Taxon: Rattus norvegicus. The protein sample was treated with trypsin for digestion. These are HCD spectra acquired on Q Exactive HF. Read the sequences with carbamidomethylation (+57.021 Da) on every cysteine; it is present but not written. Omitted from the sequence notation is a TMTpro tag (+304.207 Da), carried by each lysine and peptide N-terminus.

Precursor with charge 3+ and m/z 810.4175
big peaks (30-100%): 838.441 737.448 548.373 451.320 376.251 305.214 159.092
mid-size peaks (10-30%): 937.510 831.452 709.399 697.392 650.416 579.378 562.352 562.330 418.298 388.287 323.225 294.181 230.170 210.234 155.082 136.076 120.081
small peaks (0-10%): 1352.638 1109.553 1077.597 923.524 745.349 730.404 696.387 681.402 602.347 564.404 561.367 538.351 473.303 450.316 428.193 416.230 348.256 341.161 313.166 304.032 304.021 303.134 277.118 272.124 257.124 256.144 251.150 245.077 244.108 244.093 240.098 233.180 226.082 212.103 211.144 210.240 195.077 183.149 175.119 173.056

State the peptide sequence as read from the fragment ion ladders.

The precursor sits at m/z 810.4175 with charge 3+, so the neutral mass is 2428.231 Da.

y series read C-terminus first; origin at water plus a proton (19.018):
y1 451.320: +432.302 = K(+304.21)
y2 579.378: +128.058 = Q
y3 650.416: +71.038 = A
y4 737.448: +87.032 = S
y5 923.524: +186.076 = W
y7 1077.597: +154.073 = a gap that may be G + P (this step gives no order)
Beyond the last y ion, up to the whole peptide (MH+): 1351.64 = a gap that this step does not resolve

Reading the b ions from the N-terminus, with a proton (1.007) as the start:
b1 376.251: +375.244 = A with the terminal +304.21
b2 562.330: +186.079 = W
b3 709.399: +147.069 = F
b4 838.441: +129.042 = E
b5 937.510: +99.069 = V
b7 1109.553: +172.043 = a gap that may be D + G (this step gives no order)
b9 1352.638: +243.085 = a gap that may be D + Q, or E + N, or G + W (this step gives no order)

Together the steps give AWFEV<gap 172.043><gap 243.085><gap 154.073>WSAQK, with each open stretch written as its mass.

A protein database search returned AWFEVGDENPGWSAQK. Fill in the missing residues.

- GD: calculated 172.048, observed 172.043
- EN: calculated 243.086, observed 243.085
- PG: calculated 154.074, observed 154.073
The whole peptide comes to 2428.231 Da, against 2428.231 measured.

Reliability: 99%
Peak assignments: 120.081 -> imm(F); 155.082 -> internal PG; 159.092 -> imm(W); 173.056 -> internal GD; 212.103 -> internal NP; 226.082 -> internal EN-H2O; 244.093 -> internal EN; 244.108 -> internal GW; 245.077 -> internal DE; 272.124 -> internal VGD; 277.118 -> internal FE; 305.214 -> intact tag; 341.161 -> internal PGW; 348.256 -> a1; 376.251 -> b1; 428.193 -> internal PGWS; 451.320 -> y1; 561.367 -> y2-H2O; 562.330 -> b2; 562.352 -> y2-NH3; 579.378 -> y2; 650.416 -> y3; 681.402 -> a3; 709.399 -> b3; 737.448 -> y4; 838.441 -> b4; 923.524 -> y5; 937.510 -> b5; 1077.597 -> y7; 1109.553 -> b7; 1352.638 -> b9